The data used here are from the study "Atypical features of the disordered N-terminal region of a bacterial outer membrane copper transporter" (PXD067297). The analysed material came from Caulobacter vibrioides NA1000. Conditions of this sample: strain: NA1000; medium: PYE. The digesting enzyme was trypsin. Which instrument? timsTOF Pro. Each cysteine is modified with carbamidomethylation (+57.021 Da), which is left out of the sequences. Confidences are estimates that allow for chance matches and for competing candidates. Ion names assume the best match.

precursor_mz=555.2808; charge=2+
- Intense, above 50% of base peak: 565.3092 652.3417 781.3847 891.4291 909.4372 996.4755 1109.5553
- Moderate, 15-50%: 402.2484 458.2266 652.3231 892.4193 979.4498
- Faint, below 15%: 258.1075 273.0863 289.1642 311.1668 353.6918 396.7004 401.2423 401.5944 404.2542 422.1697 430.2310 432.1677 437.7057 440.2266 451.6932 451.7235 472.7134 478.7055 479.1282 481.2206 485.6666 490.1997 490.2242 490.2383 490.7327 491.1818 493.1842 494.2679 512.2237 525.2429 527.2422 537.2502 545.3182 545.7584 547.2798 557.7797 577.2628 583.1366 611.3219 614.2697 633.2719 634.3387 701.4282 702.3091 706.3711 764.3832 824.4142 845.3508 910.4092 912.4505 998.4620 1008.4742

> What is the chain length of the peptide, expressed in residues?
Residues: 9.

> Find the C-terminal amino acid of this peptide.
Arginine [R].

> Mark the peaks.
289.1642: y2 +NR; 402.2484: y3 +I; 565.3092: y4 +Y; 652.3417: y5 +S; 781.3847: y6 +E; 909.4372: y7 +Q; 996.4755: y8 +S; 458.2266: b4; 634.3387: y5-H2O; 891.4291: y7-H2O; 892.4193: y7-NH3; 979.4498: y8-NH3; 490.2242: y8-NH3++; 311.1668: b3-H2O; 527.2422: b5-H2O; 430.2310: a4; 1109.5553: precursor; 258.1075: internal-QE

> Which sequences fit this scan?
ISQESYINR
Est. probability: 99%

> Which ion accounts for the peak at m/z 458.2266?
That's b4 at m/z 458.2266, in other words the first 4 residues (ISQE), charge 1+.

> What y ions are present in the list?
y2, y3, y4, y5, y6, y7 and y8.